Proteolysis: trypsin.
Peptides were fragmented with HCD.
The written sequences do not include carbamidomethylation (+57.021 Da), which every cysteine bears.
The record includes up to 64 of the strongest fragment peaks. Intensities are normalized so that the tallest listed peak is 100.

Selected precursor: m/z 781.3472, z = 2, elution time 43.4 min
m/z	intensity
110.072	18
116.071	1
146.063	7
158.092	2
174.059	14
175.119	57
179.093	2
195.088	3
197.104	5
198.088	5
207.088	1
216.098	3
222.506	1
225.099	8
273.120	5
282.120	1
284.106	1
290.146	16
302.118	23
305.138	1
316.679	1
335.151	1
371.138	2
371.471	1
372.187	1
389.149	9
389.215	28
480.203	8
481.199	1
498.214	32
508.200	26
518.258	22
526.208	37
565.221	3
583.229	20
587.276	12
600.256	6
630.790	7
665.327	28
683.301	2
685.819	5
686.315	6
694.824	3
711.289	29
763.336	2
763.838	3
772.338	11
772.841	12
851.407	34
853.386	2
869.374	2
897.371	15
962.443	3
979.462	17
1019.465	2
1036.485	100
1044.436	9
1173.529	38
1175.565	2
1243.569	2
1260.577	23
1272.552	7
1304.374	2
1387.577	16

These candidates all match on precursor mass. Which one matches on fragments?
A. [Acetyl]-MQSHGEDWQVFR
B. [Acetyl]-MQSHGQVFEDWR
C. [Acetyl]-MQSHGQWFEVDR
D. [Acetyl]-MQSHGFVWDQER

C. Matched fragment ions of the b and y series: 14 for A, 16 for B, 22 for C and 14 for D.

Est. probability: 0.99
Ion assignments: immonium H 110.072, a1 146.063, y1-NH3 158.092, b1 174.059, y1 175.119, int. HG 195.088, int. SH-CO 197.104, int. QS-H2O 198.088, int. SH-H2O 207.088, int. QS 216.098, int. SH 225.099, y2-NH3 273.120, int. SHG 282.120, b2-H2O 284.106, y2 290.146, b2 302.118, b3-H2O 371.138, y3-NH3 372.187, b3 389.149, y3 389.215, a4 498.214, b4-H2O 508.200, y4 518.258, b4 526.208, b5-H2O 565.221, b5 583.229, y9^2 587.276, y10^2 630.790, y5 665.327, y11-H2O^2 685.819, y11-NH3^2 686.315, y11^2 694.824, b6 711.289, prec-H2O^2 772.338, prec-NH3^2 772.841, y6 851.407, a7 869.374, b7 897.371, y7-NH3 962.443, y7 979.462, y8-NH3 1019.465, y8 1036.485, b8 1044.436, y10 1260.577, b10 1272.552, b11 1387.577